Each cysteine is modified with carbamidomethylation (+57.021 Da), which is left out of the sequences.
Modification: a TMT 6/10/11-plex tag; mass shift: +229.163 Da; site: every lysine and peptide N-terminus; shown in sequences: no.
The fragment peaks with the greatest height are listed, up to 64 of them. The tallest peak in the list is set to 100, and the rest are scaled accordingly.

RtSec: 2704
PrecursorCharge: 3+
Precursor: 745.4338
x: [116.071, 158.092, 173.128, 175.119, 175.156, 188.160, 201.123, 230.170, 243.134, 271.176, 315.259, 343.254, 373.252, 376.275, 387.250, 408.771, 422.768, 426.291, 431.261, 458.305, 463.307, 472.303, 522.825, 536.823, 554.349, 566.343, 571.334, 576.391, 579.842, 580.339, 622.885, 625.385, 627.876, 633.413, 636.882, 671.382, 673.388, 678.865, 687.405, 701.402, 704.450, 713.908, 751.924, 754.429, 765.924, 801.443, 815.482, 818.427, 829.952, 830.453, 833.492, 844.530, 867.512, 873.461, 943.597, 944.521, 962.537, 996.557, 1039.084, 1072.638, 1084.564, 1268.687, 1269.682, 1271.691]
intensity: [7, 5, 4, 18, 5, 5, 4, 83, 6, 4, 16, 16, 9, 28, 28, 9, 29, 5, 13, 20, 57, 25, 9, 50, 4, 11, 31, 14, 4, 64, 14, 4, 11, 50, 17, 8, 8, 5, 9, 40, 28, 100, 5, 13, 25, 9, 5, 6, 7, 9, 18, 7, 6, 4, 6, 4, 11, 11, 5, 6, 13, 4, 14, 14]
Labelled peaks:
173.13,int SL-28
201.12,int SL
230.17,whole tag
243.13,int LE
376.28,y(1)
387.25,b(3)^2+
422.77,b(4)^2+
463.31,y(2)
472.30,b(5)^2+
536.82,b(6)^2+
571.33,b(7)-18^2+
576.39,y(3)
580.34,b(7)^2+
627.88,b(8)-18^2+
633.41,y(4)
636.88,b(8)^2+
701.40,b(9)^2+
704.45,y(5)
765.92,b(10)^2+
801.44,b(11)^2+
815.48,y(6)-18
829.95,b(12)^2+
830.45,b(12)^2+ 13C
833.49,y(6)
844.53,b(4)
943.60,b(5)
944.52,y(7)-18
962.54,y(7)
1072.64,b(6)
ID: GKEAVESLEEAGLSK (secure)
Calculated monoisotopic mass: 2233.2774 Da | Precursor error: +1.0 ppm | Cleavages seen: 12 of 14 | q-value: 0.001 | Protein: EH domain-binding protein 1-like protein 1 (Ehbp1l1, Q99MS7) | Residues: 1158-1172 | Species: Mus musculus

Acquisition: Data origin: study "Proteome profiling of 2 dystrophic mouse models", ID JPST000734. Species: Mus musculus. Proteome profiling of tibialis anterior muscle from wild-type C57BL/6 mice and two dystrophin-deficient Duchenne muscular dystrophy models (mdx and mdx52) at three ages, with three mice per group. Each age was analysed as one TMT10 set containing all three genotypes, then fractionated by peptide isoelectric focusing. Experimental condition: strain: C57BL/6 background; material: tibialis anterior muscle; health: mixed: healthy and Duchenne muscular dystrophy models; multiplexed genotypes: wild type, mdx, mdx52 (3 mice each); fraction: IEF fraction 51. The peptides come from proteins digested with trypsin. Which instrument and fragmentation? Q Exactive and HCD.